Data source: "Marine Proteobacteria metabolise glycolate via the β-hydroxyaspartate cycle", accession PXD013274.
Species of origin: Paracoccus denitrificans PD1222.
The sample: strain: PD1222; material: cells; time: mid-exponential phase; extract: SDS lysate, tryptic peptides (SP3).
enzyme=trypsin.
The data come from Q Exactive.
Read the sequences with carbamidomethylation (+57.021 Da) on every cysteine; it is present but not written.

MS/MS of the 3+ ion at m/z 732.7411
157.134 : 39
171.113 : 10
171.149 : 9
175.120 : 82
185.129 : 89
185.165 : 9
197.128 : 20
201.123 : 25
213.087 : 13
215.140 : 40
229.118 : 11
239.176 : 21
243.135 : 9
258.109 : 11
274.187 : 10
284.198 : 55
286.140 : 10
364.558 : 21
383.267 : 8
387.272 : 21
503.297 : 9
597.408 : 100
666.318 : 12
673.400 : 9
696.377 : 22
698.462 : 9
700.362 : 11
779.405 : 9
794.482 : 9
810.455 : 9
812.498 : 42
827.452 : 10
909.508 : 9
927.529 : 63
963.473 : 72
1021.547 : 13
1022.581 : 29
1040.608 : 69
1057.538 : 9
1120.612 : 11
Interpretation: LAVVTDLDETVIDNTPLLVR
ID confidence: near certain, 99%
Competing matches: none
Modified residues: none; Molecular formula: C97H166N24O33; Monoisotopic mass: 2195.2049 Da; Share of listed intensity explained: 64%; Backbone bonds with an ion: 13 of 19; Organism: Paracoccus denitrificans; Observed mass: 2195.201 Da
Peak identities:
157.134: a2
171.113: int AV
175.120: y1
185.129: b2
201.123: int VT
229.118: int DL
274.187: y2
284.198: b3
383.267: b4
387.272: y3
597.408: y5
698.462: y6
794.482: y7-H2O
812.498: y7
827.452: b8
909.508: y8-H2O
927.529: y8
1040.608: y9
1057.538: b10